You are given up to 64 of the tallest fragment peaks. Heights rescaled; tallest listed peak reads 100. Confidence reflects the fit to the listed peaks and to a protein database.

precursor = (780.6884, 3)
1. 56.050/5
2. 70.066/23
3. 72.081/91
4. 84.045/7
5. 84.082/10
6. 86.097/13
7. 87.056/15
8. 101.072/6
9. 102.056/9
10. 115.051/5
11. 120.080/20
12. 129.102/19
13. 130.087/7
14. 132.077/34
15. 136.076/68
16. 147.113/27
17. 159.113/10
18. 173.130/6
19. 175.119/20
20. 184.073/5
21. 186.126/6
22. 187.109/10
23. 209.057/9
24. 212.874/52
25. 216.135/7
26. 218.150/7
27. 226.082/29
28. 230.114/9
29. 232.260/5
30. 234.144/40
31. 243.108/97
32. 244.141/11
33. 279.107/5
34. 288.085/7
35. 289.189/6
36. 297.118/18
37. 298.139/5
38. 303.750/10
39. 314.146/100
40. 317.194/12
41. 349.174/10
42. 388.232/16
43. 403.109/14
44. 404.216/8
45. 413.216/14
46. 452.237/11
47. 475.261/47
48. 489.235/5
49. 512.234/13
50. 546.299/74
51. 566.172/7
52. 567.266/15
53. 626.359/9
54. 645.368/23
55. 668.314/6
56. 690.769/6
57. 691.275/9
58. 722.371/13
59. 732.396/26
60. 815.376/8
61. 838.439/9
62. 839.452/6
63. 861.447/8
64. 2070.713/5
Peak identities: 175.119 y1+ +R; 317.194 y3+ +AA; 388.232 y4+ +A; 475.261 y5+ +S; 546.299 y6+ +A; 645.368 y7+ +V; 732.396 y8+ +S; 861.447 y9+ +E; 244.141 b2+ +SR; 452.237 b4+ +HA; 567.266 b5+ +D; 668.314 b6+ +T; 815.376 b7+ +F; 690.769 b12++; 230.114 int(ASA); 288.085 int(GDD); 403.109 int(GDDD); 72.081 immonium V; 84.045 immonium E-H2O; 102.056 immonium E; 120.080 immonium F; 136.076 immonium Y; 691.275 b12++ isotope
Proposed sequence: SRHADTFYGDDDVESVASAAAR - 99%
Modifications: none | Chemical formula: C97H146N30O38 | Calculated mass: 2339.0414 Da | Precursor mass error: +0.8 ppm | Explained intensity: 43% | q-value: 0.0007 | Protein match: Pyruvate kinase (FTRO_0020520, A0A3F3GXP2) | Location: 344-365 | Peptide ends: one end was not made by the enzyme | Residues whose order the peaks leave open: S1-R2, H3-A4, Y8-D12

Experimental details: Material from Fructobacillus tropaeoli was analysed. Experimental condition: strain: CRL 2034; material: cell-free extract; medium: MRSf; time: 24 h growth; extract: size-exclusion chromatography selenium peak fraction, trypsin digest. The digesting enzyme was trypsin. Mass spectrometer: Q Exactive HF. Fragmentation method: HCD.